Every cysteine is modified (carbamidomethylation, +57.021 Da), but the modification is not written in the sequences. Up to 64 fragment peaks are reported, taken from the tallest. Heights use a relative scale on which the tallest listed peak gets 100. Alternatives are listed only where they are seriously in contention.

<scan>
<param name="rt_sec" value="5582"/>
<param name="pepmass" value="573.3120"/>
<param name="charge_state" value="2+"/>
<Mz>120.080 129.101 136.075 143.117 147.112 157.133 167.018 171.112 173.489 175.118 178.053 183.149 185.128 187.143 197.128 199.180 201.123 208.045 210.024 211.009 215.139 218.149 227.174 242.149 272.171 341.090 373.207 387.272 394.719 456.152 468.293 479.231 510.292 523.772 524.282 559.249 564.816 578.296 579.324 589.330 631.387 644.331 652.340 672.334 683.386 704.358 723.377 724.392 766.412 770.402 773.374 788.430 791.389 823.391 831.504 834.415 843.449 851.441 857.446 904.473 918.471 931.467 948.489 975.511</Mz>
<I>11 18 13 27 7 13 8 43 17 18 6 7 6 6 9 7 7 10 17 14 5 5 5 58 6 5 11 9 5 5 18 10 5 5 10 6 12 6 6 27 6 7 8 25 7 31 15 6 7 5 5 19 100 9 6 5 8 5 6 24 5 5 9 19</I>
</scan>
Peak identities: {"a2": 143.117, "int(LA-CO)": 157.133, "b2": 171.112, "y1": 175.118, "int(LA)": 185.128, "int(LS)": 201.123, "b3": 242.149, "y3": 387.272, "y5": 589.330, "b7": 644.331, "y6": 704.358, "y7-H2O": 773.374, "y7": 791.389, "y8": 904.473, "y9": 975.511}
Proposed peptide: GLALSN(+0.98)SDVIR [very high]
Cleavages seen: 8 of 10 | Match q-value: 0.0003 | Protein match: Ubiquitin carboxyl-terminal hydrolase isozyme L5 (Uchl5, Q9WUP7) | Position in protein: 127-137 | Species: Mus musculus | Precursor neutral mass: 1144.609 Da

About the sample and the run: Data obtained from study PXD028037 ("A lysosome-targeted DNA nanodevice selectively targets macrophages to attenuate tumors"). This one is from Mus musculus. Proteolysis: trypsin. MS instrument: Orbitrap Fusion Lumos | fragmentation: HCD.